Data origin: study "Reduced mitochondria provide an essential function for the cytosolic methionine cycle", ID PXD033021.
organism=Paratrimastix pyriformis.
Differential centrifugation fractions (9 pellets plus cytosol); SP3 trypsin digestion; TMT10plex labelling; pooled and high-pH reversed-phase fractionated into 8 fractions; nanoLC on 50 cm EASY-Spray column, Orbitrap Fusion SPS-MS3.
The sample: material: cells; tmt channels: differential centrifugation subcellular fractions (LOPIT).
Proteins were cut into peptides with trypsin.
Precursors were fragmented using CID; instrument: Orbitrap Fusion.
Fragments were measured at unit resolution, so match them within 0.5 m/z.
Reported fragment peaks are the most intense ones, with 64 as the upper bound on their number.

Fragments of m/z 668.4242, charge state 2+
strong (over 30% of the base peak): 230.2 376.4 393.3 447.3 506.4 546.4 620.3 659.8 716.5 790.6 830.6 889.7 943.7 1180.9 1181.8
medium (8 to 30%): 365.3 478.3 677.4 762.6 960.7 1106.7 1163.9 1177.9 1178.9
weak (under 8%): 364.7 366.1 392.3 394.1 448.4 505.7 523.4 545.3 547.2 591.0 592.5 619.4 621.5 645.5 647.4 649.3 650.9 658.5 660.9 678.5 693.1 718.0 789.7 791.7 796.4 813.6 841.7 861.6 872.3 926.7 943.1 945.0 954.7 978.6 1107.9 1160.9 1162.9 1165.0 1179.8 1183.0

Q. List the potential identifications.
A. (+229.16)-YLNGLVAK(+229.16)
Est. probability: 0.99

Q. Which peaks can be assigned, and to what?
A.
365.3 a1
376.4 y1
393.3 b1
447.3 y2
448.4 y2 isotope
478.3 a2
506.4 b2
546.4 y3
547.2 y3 isotope
592.5 a3
620.3 b3
621.5 b3 isotope
659.8 prec-H2O 2+
677.4 b4
678.5 b4 isotope
716.5 y5
762.6 a5
790.6 b5
791.7 b5 isotope
813.6 y6-NH3
830.6 y6
861.6 a6
889.7 b6
926.7 y7-NH3
943.7 y7
960.7 b7